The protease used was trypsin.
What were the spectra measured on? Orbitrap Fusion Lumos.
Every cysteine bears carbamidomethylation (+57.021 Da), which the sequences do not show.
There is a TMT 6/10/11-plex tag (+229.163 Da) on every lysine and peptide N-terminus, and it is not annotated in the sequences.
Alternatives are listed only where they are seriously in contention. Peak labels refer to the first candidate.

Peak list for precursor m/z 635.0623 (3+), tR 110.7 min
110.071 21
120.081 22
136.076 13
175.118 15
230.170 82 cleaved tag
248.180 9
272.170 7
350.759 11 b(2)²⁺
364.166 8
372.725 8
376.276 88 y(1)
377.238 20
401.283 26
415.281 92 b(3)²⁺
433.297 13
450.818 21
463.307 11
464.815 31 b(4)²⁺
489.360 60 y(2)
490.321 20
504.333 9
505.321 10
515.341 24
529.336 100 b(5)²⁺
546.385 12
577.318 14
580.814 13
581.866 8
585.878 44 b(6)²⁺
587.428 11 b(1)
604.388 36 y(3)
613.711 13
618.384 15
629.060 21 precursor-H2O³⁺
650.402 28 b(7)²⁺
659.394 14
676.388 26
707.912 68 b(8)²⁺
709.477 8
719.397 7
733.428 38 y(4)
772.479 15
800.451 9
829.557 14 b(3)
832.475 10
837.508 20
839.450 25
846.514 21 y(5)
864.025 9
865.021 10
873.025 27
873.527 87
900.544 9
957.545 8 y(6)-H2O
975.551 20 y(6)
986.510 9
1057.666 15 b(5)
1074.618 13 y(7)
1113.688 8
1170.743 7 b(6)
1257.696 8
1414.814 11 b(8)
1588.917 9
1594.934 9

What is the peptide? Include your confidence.
KLEVELEDLK - 0.99

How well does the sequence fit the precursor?
Calculation gives m/z 635.0621, hence an error of +0.2 ppm.